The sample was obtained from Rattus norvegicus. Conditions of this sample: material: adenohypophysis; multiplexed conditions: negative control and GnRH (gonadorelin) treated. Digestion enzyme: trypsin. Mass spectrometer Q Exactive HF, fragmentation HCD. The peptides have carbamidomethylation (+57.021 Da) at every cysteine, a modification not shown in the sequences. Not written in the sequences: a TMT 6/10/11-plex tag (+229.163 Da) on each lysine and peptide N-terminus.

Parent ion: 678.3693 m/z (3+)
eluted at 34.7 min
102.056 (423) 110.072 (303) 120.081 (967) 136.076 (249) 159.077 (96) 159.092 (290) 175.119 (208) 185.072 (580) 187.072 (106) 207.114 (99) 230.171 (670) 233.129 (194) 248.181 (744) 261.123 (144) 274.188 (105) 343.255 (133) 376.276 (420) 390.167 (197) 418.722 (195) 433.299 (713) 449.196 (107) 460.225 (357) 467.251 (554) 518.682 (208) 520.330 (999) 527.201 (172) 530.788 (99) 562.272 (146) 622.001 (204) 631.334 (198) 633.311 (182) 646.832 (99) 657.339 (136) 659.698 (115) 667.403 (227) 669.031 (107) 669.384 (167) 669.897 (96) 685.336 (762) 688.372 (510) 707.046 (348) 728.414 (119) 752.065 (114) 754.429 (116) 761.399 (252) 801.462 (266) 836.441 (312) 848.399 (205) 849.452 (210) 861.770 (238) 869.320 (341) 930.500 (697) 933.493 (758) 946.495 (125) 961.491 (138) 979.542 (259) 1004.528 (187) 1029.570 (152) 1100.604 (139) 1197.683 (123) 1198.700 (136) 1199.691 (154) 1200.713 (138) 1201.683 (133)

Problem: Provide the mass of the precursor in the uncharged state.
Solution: Taking the proton mass 1.00728 off the m/z and then multiplying by 3 gives 2032.086 Da.

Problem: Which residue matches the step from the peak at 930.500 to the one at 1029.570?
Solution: Gap: 99.070 | Match: valine (V) | Residue mass: 99.068

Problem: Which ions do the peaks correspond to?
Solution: y1 +R 175.119, y2 +V 274.188, y7 836.441, y7 2+ 418.722, y8 +P 933.493, y8 2+ 467.251, y9 +A 1004.528, b4 688.372, b5 +I 801.462, b6 +E 930.500, b7 +V 1029.570, b8 +A 1100.604, Imm-E 102.056, Imm-H 110.072, tag ion 230.171

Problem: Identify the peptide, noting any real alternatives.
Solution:
* SIEEIEVAPPQAHEVR	confident